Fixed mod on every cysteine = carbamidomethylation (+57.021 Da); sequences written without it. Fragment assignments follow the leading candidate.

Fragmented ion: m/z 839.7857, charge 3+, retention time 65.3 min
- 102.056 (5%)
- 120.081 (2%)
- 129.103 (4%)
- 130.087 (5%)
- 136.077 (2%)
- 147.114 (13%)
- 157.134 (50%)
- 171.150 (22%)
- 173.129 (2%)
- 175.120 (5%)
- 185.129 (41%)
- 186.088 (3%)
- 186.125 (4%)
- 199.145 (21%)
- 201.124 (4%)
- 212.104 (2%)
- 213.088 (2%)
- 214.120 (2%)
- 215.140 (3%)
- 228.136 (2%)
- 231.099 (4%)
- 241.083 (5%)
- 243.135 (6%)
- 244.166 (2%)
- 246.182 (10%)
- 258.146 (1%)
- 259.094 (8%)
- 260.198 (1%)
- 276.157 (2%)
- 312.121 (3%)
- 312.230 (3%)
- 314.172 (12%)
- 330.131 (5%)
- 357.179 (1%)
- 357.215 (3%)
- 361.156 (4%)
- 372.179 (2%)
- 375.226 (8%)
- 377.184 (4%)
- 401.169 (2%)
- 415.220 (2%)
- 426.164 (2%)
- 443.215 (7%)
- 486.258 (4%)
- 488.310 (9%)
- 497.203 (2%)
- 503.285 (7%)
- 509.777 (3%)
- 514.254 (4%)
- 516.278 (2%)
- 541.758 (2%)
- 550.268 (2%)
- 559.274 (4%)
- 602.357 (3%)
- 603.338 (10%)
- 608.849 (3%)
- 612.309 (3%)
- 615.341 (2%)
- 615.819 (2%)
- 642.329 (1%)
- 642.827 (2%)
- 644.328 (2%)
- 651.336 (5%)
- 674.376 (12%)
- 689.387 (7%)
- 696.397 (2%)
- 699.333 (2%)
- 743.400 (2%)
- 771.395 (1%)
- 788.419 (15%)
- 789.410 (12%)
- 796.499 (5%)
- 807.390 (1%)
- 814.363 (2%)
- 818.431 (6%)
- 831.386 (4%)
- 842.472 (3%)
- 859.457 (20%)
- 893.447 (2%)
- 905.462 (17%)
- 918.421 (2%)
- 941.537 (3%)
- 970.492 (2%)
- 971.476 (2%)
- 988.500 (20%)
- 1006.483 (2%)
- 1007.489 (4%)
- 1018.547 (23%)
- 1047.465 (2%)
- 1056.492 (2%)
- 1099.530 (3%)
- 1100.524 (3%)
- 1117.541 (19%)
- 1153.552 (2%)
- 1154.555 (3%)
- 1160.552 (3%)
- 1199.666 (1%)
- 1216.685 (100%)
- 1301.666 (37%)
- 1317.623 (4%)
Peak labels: 147.114 y1; 246.182 y2; 375.226 y3; 488.310 y4; 603.338 y5; 674.376 y6; 788.419 y7; 859.457 y8; 988.500 y9; 1117.541 y10; 559.274 y10^2+; 615.819 y11^2+; 1301.666 y12; 651.336 y12^2+; 129.103 y1-18; 130.087 y1-17; 357.215 y3-18; 771.395 y7-17; 970.492 y9-18; 971.476 y9-17; 1099.530 y10-18; 1100.524 y10-17; 550.268 y10-18^2+; 642.329 y12-18^2+; 642.827 y12-17^2+; 312.121 internal-EEA-18; 314.172 internal-ALE; 330.131 internal-EEA; 372.179 internal-LEE; 443.215 internal-ALEE; 102.056 imm. E; 136.077 imm. Y
Candidates: {"RLASYLEKVRALEEANADLEVK": "90%"}
Mods: none; Calculated monoisotopic mass: 2516.3599 Da; Precursor mass error: -9.8 ppm; Protein match: Keratin, type I cytoskeletal 13 (KRT13, P13646); Protein positions: 114-135; Organism: Homo sapiens; Neutral mass: 2516.335 Da; Residues the ladder does not order: R1-R10

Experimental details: The analysed material came from Homo sapiens. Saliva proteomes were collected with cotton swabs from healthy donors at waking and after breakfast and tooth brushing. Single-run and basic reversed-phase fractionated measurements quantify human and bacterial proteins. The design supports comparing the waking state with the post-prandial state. Sample details: material: saliva; clinical group: healthy; fraction: 1. Fragmentation type: HCD.